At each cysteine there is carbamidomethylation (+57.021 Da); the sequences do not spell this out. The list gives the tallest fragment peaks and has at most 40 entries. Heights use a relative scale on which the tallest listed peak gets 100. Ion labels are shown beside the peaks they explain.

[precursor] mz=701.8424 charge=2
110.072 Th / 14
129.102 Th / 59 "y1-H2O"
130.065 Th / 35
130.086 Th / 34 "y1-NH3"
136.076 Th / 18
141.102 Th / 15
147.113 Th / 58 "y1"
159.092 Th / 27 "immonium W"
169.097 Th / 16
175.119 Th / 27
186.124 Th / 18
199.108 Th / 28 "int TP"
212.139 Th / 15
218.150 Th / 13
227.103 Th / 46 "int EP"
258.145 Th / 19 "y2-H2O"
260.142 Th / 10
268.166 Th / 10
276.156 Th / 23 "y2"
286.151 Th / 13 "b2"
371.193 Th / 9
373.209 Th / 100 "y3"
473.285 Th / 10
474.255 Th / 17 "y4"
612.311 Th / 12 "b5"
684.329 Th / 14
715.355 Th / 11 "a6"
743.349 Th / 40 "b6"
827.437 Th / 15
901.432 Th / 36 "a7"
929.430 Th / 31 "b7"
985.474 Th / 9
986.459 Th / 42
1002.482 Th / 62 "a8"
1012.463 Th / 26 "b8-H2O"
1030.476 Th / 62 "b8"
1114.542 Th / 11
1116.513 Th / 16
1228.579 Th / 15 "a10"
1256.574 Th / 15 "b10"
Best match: REPQTMWTPEK
Confidence: 99%
Chemical formula: C61H95N17O19S | Theoretical neutral mass: 1401.6711 Da | Matched intensity: 70% | Bond coverage: 7 of 10

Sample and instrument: The study's record names Spodoptera frugiperda and Trichoplusia ni. Proteolysis: trypsin. Fragment m/z values are singly charged equivalents where a charge could be assigned, and as recorded otherwise.